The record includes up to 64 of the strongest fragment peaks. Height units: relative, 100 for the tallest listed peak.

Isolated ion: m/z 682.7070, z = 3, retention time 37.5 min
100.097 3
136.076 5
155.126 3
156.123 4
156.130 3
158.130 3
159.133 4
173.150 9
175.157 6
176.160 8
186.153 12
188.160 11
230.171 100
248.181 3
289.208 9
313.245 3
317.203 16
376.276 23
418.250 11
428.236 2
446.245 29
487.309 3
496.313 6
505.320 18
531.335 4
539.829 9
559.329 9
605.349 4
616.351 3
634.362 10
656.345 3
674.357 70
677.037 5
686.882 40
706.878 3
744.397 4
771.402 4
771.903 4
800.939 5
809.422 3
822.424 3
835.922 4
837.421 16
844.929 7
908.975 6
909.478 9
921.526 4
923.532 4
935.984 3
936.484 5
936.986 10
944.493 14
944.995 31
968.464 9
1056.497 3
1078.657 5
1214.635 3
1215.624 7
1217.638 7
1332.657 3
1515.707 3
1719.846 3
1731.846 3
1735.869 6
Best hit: [TMT6plex]-SELDYMSK[TMT6plex]EEK[TMT6plex] (almost certain)
Modified residues: a TMT 6/10/11-plex tag on the N-terminus, a TMT 6/10/11-plex tag on K8 and a TMT 6/10/11-plex tag on K11 | Theoretical neutral mass: 2045.0959 Da | Intensity explained: 68% | Backbone bonds with an ion: 10 of 10 | Protein: Titin (Ttn, A2ASS6) | Neutral mass: 2045.099 Da
Peak labels:
| m/z | ion |
|---|---|
| 376.28 | y(1)+ +K[TMT6plex] |
| 505.32 | y(2)+ +E |
| 634.36 | y(3)+ +E |
| 496.31 | y(4)++ +K[TMT6plex] |
| 1078.66 | y(5)+ +S |
| 539.83 | y(5)++ |
| 605.35 | y(6)++ +M |
| 686.88 | y(7)++ +Y |
| 744.40 | y(8)++ +D |
| 800.94 | y(9)++ +L |
| 317.20 | b(1)+ +[TMT6plex]-S |
| 446.25 | b(2)+ +E |
| 559.33 | b(3)+ +L |
| 674.36 | b(4)+ +D |
| 837.42 | b(5)+ +Y |
| 968.46 | b(6)+ +M |
| 706.88 | b(8)++ +SK[TMT6plex] |
| 771.40 | b(9)++ +E |
| 835.92 | b(10)++ +E |
| 487.31 | y(2)-H2O+ |
| 616.35 | y(3)-H2O+ |
| 428.24 | b(2)-H2O+ |
| 656.35 | b(4)-H2O+ |
| 289.21 | a(1)+ |
| 418.25 | a(2)+ |
| 531.34 | a(3)+ |
| 809.42 | a(5)+ |
| 677.04 | parent-NH3+++ |
| 136.08 | immonium Y |
| 230.17 | tag ion |
| 771.90 | b(9)++ M+1 |

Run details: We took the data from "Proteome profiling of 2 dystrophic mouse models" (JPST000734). The sample was obtained from Mus musculus. Sample conditions: strain: C57BL/6 background; material: tibialis anterior muscle; health: mixed: healthy and Duchenne muscular dystrophy models; time: 16 weeks of age; multiplexed genotypes: wild type, mdx, mdx52 (3 mice each); fraction: IEF fraction 44. Digestion protease: trypsin. Instrument: Q Exactive; fragmentation: HCD.